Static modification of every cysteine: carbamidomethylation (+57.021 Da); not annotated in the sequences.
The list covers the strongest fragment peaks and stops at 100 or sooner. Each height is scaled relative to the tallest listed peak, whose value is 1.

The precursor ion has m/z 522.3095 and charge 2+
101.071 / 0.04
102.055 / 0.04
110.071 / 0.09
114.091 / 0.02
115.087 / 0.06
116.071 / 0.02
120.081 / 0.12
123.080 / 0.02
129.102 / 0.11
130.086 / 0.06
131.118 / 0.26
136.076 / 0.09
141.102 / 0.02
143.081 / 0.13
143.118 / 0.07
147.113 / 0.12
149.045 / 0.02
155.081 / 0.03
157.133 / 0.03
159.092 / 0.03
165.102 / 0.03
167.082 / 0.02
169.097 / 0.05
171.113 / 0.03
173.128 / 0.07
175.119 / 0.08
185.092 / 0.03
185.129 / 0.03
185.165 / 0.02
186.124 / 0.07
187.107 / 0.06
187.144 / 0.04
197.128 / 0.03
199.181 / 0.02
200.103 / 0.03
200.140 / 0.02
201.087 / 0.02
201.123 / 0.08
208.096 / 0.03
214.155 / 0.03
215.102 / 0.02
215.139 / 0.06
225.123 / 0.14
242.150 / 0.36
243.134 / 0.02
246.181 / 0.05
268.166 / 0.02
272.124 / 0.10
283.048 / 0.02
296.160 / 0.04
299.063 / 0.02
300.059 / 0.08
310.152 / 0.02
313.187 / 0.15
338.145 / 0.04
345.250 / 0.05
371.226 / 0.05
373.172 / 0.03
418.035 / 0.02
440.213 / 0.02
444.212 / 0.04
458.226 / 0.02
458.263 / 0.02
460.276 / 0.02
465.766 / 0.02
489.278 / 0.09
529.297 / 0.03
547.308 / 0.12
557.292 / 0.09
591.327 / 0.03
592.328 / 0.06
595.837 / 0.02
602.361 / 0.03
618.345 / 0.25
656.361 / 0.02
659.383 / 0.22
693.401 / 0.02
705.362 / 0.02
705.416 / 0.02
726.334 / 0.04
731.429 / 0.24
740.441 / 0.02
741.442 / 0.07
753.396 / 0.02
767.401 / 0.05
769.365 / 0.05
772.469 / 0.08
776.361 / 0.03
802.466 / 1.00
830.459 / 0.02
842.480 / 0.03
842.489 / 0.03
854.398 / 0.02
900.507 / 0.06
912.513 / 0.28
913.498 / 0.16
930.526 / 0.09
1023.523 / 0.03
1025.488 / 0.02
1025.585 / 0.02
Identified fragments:
147.113 → y1
246.181 → y2
345.250 → y3
460.276 → y4
547.308 → y5
618.345 → y6
731.429 → y7
802.466 → y8
930.526 → y9
465.766 → y9^2
242.150 → b2
313.187 → b3
129.102 → y1-H2O
130.086 → y1-NH3
529.297 → y5-H2O
912.513 → y9-H2O
913.498 → y9-NH3
225.123 → b2-NH3
296.160 → b3-NH3
214.155 → a2
157.133 → AL-CO internal
185.129 → AL internal
187.107 → DV-CO internal
200.103 → QA internal
215.102 → DV internal
373.172 → ASDV internal
101.071 → immonium Q
Top hit: IQALASDVVK, probability 99%
Modified residues: none
Formula: C46H82N12O15
Precursor mass error: +2.1 ppm
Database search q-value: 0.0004
Measured neutral mass: 1042.604 Da
Residues the ladder does not order: none

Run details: Taxon: Nicotiana benthamiana. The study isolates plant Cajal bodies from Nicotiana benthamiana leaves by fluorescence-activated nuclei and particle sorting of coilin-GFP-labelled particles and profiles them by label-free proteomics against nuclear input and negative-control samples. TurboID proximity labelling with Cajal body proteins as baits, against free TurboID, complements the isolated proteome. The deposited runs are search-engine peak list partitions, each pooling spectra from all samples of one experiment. Sample conditions: material: leaf nuclear fractions and isolated Cajal bodies; extract: fluorescence-activated sorted nuclei and particles, crosslink reversed; method: label-free, Orbitrap Exploris 480, top20 HCD; pooled peak list. enzyme=trypsin. Processing: isotope clusters collapsed and converted to charge 1; other peaks left as measured.